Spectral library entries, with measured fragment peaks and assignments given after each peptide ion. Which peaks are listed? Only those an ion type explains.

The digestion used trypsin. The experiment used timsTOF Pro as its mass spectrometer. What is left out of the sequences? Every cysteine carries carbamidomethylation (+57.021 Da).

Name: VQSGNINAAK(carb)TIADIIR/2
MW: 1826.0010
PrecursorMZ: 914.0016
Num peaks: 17
300.153 22 internal-IAD
516.309 44 y4+
587.347 33 y5+
599.303 41 b6+
696.332 48 b7-NH3+
700.422 77 y6+
784.380 23 b8+
800.437 21 y15++
801.470 100 y7+
855.411 24 b9+
864.458 37 y16++
905.487 90 precursor-NH3++
972.568 51 y8+
1026.521 17 b10+
1043.611 20 y9+
1114.646 40 y10+
1228.683 44 y11+
Probability: 0.90

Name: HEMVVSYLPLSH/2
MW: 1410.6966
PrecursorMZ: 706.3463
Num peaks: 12
249.094 15 b2-H2O+
267.105 24 b2+
380.138 29 b3-H2O+
398.144 32 b3+
414.687 21 b7-H2O++
435.228 18 y4-H2O+
453.241 100 y4+
497.214 35 b4+
566.320 18 y5+
816.422 29 y7+
915.496 11 y8+
959.444 55 b8+
Probability: 0.99

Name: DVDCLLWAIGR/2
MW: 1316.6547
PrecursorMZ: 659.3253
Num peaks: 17
302.138 4 a3+
312.117 4 b3-H2O+
330.122 7 b3+
375.129 6 internal-VDC
416.258 40 y4+
490.155 18 b4+
502.230 7 internal-DCLL
575.241 5 a5+
602.337 100 y5+
603.241 14 b5+
715.415 63 y6+
716.320 5 b6+
828.496 21 y7+
884.406 6 b7-H2O+
988.532 20 y8+
1086.551 5 y9-NH3+
1103.574 9 y9+
Probability: 0.99